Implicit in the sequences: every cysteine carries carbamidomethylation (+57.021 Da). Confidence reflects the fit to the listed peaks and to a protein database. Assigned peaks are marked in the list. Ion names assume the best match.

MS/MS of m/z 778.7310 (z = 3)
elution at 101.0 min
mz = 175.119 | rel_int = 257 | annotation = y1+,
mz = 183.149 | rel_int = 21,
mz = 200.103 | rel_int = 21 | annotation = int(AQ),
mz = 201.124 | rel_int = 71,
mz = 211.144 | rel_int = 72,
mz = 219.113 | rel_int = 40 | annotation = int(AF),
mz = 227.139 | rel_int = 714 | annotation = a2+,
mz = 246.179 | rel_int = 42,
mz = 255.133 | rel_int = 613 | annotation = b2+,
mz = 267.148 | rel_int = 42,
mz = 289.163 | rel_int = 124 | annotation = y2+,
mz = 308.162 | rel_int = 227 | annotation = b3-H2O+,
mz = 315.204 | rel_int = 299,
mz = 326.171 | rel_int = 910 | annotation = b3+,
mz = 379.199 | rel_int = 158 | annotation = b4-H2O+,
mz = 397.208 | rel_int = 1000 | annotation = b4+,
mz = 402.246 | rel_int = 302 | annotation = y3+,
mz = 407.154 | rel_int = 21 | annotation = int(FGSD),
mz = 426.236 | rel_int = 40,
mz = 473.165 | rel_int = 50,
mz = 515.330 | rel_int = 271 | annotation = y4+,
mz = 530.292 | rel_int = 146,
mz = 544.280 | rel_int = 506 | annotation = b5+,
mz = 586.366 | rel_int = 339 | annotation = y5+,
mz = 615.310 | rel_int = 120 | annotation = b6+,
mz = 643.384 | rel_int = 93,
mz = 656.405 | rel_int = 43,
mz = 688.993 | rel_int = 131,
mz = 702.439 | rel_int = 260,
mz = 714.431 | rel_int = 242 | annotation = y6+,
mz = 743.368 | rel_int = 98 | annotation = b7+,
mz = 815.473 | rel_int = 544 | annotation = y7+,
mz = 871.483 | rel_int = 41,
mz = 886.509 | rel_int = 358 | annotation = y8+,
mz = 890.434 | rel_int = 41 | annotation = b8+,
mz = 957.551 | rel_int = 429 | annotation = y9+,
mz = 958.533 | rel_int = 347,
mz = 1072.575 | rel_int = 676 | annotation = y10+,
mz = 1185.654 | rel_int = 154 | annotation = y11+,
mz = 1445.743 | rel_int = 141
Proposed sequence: (+26)-EVAAFAQFGSDLDAATQALLNR
Confidence: 90%
Next best: none close
Mods: an acetaldehyde adduct on the N-terminus; Precursor error: +2.6 ppm; Explained intensity: 82%; Backbone bonds with an ion: 18 of 21; Measured neutral mass: 2333.171 Da; Residues the ladder does not order: E1-V2, G9-D11

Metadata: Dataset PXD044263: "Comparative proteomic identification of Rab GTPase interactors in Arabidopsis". The sample was sourced from Arabidopsis thaliana. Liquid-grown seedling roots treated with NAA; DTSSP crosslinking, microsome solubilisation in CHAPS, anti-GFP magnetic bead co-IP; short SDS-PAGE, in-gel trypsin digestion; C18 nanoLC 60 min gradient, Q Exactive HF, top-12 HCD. Sample conditions: strain: Col-0; material: roots; treatment: naphthyl acetic acid; dose: 5 µM; time: 3 days after treatment (17 days growth); medium: 0.3x Murashige and Skoog, 1% sucrose, liquid; extract: anti-GFP co-immunoprecipitation of crosslinked microsomes. The peptides result from digestion with trypsin.